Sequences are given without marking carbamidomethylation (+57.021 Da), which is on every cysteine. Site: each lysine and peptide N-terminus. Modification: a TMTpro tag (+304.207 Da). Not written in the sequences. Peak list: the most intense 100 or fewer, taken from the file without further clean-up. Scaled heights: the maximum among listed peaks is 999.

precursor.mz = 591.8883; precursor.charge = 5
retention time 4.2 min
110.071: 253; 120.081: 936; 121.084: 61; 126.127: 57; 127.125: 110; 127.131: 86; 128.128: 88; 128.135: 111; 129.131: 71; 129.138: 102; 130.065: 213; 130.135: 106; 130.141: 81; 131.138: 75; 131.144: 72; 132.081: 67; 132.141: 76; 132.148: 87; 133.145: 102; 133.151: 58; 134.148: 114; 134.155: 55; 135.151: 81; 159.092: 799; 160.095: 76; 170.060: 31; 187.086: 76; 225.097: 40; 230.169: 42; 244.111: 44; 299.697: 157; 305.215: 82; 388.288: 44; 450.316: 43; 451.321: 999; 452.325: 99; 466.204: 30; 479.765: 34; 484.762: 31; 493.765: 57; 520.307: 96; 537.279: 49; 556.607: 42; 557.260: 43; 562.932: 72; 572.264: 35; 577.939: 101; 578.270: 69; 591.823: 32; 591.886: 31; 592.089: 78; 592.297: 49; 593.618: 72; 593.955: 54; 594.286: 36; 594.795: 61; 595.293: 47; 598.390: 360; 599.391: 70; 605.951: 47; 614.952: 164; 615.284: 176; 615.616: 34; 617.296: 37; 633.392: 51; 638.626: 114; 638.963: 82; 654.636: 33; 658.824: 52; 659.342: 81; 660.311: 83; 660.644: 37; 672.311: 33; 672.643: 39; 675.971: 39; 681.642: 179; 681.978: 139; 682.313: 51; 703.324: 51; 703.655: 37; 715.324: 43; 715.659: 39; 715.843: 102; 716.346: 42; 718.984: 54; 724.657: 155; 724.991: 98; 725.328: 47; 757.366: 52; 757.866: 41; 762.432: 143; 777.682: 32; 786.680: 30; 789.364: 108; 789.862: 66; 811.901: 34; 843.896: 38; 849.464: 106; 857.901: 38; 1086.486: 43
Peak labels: imm(H) (110.071), imm(F) (120.081), imm(F) 13C (121.084), reporter ion (126.127), reporter ion (127.125), reporter ion (127.131), reporter ion (128.128), reporter ion (128.135), reporter ion (129.131), reporter ion (129.138), reporter ion (130.135), reporter ion (130.141), reporter ion (131.138), reporter ion (131.144), reporter ion (132.141), reporter ion (132.148), reporter ion (133.145), reporter ion (133.151), reporter ion (134.148), reporter ion (134.155), reporter ion (135.151), imm(W) (159.092), imm(W) 13C (160.095), internal SH (225.097), y2++ (299.697), tag ion (305.215), y1 (451.321), y1 13C (452.325), internal HQAE (466.204), b6-H2O++ (484.762), b6++ (493.765), b2 (520.307), b7++ (537.279), b12+++ (572.264), parent^5 (591.886), parent^5 13C (592.089), b8++ (594.795), b8++ 13C (595.293), y2 (598.390), y2 13C (599.391), b13+++ (614.952), b13+++ 13C (615.284), b13+++ 13C2 (615.616), b3 (633.392), b14+++ (638.626), b14+++ 13C (638.963), b9++ (658.824), b15+++ (681.642), b15+++ 13C (681.978), b15+++ 13C2 (682.313), b10++ (715.843), b10++ 13C (716.346), b16+++ (724.657), b16+++ 13C (724.991), b16+++ 13C2 (725.328), b4 (762.432), b17+++ (786.680), b11++ (789.364), b11++ 13C (789.862), b5 (849.464), b12++ (857.901), b16++ (1086.486)
Peptide matches:
- SQLESHSDQNM(+15.99)HQAEEWFK (prob. 0.99)
PTMs: oxidation on M11
Theoretical neutral mass: 2954.4114 Da
Matched intensity: 80%
Bonds covered: 17 of 18
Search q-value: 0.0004
Measured neutral mass: 2954.405 Da
Stretches of unproven order: S1-Q2

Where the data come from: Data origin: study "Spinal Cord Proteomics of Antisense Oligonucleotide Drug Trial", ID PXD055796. Species of origin: Homo sapiens. Sample conditions: run type: fraction series; material: spinal cord tissue; extract: high-pH reversed-phase peptide fraction; fraction: 60. Enzymatic digestion was performed using trypsin. The fragmentation method was HCD, and the measurements were made on Orbitrap Astral.